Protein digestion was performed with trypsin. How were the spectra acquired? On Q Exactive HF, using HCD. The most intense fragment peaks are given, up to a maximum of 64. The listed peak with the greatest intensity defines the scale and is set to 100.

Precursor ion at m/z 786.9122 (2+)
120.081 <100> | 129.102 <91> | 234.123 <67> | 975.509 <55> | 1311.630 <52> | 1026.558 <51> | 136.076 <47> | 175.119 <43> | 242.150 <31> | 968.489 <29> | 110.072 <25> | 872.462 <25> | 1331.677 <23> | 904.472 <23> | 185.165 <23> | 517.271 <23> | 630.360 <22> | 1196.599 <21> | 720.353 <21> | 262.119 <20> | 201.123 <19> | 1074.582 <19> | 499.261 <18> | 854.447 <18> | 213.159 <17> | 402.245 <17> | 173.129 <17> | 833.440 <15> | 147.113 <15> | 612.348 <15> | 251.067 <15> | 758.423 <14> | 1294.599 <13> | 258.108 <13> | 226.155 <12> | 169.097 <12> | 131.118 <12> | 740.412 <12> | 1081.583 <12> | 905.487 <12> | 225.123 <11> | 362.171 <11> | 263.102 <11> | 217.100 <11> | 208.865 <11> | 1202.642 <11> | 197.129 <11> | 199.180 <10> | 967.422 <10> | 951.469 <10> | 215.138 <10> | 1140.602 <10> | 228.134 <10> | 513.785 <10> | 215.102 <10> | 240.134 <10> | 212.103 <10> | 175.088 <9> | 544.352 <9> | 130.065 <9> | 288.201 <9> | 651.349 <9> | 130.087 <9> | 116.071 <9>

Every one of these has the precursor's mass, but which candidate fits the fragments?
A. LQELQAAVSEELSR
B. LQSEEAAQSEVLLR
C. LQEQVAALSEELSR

LQEQVAALSEELSR, option C. Matching b and y ions: 5 for A, 4 for B and 9 for C.

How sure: 0.99
Labelled peaks: 175.119 = y1+, 720.353 = y6+, 833.440 = y7+, 904.472 = y8+, 975.509 = y9+, 1074.582 = y10+, 1202.642 = y11+, 1331.677 = y12+, 242.150 = b2+, 225.123 = b2-NH3+, 651.349 = b6-H2O+